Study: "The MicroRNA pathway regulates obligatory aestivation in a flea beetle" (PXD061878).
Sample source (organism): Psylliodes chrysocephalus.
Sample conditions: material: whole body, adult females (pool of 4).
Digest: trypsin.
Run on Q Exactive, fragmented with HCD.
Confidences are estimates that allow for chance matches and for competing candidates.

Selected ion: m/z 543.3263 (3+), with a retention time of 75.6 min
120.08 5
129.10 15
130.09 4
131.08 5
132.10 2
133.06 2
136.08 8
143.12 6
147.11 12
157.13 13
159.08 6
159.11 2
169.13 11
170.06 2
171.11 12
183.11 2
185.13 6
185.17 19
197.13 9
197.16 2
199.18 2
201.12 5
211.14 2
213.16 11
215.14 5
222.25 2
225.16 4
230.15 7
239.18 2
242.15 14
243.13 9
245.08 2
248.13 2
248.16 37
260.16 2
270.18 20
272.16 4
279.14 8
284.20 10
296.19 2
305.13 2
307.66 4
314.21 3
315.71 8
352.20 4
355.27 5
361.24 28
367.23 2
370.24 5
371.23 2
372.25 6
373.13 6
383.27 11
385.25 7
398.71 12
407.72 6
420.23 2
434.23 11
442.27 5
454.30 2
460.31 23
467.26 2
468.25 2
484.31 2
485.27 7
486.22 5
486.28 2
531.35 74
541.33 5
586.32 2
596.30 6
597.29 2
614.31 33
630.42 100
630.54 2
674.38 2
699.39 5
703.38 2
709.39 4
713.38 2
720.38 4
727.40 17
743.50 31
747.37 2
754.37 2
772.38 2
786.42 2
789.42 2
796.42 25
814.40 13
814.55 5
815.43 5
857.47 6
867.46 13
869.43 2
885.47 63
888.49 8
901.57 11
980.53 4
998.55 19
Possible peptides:
#1 KIQDELSAIVAVITK (confidence 99%)
Elemental formula: C73H130N18O23; Calculated mass: 1626.9556 Da; Precursor mass error: +0.9 ppm; Matched intensity: 83%; Bonds covered: 12 of 14; Measured neutral mass: 1626.957 Da; Order not shown by the fragments: K1-Q3
Marked peaks: y6 (630.42); y5 (531.35); b8 (885.47); y2 (248.16); b5 (614.31); y7 (743.50); y3 (361.24); b7-H2O (796.42); y4 (460.31); VAV internal (270.18); b9 (998.55); IV-CO internal (185.17); b6 (727.40); y1-H2O (129.10); IQ internal (242.15); AI-CO internal (157.13); b8-H2O (867.46); b7-H2O++ (398.71); VA internal (171.11); y1 (147.11); IV internal (213.16); y9 (901.57); b8-H2O++ (434.23); IVAV internal (383.27); AIV internal (284.20); EL internal (243.13); IT-H2O internal (197.13); y6++ (315.71); b4 (485.27); y2-H2O (230.15); VA-CO internal (143.12); AI internal (185.13); b5-H2O (596.30); QDE internal (373.13); b7++ (407.72); y7++ (372.25); SA internal (159.08); IQDE internal (486.22); IT internal (215.14); b3 (370.24); SA-CO internal (131.08); LS internal (201.12); b2-NH3 (225.16); LSA internal (272.16); b5++ (307.66); b9-H2O (980.53); y1-NH3 (130.09); b6-H2O (709.39); VIT internal (314.21); SAIV internal (371.23); b4-H2O (467.26); VIT-H2O internal (296.19); b5-NH3 (597.29); b4-NH3 (468.25); DE internal (245.08); LS-H2O internal (183.11); a5 (586.32)